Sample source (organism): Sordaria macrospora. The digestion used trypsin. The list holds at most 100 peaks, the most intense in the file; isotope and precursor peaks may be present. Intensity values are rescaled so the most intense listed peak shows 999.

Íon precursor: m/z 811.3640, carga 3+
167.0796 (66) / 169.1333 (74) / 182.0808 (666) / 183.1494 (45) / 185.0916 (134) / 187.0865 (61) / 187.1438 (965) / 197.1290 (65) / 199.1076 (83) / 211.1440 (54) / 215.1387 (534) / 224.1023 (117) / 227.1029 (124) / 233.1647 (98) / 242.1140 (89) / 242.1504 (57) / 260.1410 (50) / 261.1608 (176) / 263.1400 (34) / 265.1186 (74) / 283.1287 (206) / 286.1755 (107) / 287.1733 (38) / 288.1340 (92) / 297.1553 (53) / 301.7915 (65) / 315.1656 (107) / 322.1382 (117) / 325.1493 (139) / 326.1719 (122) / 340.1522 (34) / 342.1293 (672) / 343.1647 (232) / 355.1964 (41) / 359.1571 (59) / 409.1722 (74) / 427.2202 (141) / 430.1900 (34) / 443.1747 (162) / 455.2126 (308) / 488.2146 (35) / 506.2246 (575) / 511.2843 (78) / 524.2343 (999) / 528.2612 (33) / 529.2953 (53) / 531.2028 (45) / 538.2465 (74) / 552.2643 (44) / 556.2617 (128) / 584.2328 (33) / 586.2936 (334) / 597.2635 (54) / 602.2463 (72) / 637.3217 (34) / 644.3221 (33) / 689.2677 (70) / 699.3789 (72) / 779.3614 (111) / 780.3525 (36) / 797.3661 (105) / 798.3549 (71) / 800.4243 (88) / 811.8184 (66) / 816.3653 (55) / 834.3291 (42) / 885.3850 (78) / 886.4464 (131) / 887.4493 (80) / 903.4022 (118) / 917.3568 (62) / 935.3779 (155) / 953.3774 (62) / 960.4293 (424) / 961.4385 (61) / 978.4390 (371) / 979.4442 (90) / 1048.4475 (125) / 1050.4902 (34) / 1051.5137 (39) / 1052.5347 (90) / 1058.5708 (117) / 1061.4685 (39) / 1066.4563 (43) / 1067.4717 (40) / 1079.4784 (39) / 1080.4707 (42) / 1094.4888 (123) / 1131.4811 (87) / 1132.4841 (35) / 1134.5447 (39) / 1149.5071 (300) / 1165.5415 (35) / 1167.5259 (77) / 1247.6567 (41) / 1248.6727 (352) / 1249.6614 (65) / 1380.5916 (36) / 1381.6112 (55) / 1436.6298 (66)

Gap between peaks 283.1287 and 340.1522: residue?
Observed 57.0235, residue mass 57.0215, matched to glycine (G).

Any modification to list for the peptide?
No, nothing to report.

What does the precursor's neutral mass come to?
2431.070 Da; that is (m/z − 1.00728) times 3.

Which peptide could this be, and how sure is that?
TIASGVDGDSYTWTPEDLPSGTY, 99%

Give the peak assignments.
182.0808 [y1], 283.1287 [y2], 340.1522 [y3], 524.2343 [y5], 637.3217 [y6], 978.4390 [y9], 1079.4784 [y10], 215.1387 [b2], 286.1755 [b3], 529.2953 [b6], 644.3221 [b7], 816.3653 [b9], 903.4022 [b10], 1066.4563 [b11], 1167.5259 [b12], 265.1186 [y2-H2O], 322.1382 [y3-H2O], 409.1722 [y4-H2O], 506.2246 [y5-H2O], 960.4293 [y9-H2O], 1061.4685 [y10-H2O], 197.1290 [b2-H2O], 355.1964 [b4-H2O], 511.2843 [b6-H2O], 798.3549 [b9-H2O], 885.3850 [b10-H2O], 1048.4475 [b11-H2O], 1149.5071 [b12-H2O], 1436.6298 [b14-H2O], 187.1438 [a2], 167.0796 [internal PS-H2O], 183.1494 [internal LP-CO], 185.0916 [internal PS], 199.1076 [internal TP], 211.1440 [internal LP], 224.1023 [internal PSG-H2O], 227.1029 [internal PE], 242.1140 [internal PSG], 260.1410 [internal TW-CO], 288.1340 [internal TW], 315.1656 [internal ASGV], 326.1719 [internal DLP], 342.1293 [internal PED], 359.1571 [internal SGVD], 443.1747 [internal TPED], 455.2126 [internal PEDL], 552.2643 [internal PEDLP], 961.4385 [y9-H2O isotope], 979.4442 [y9 isotope]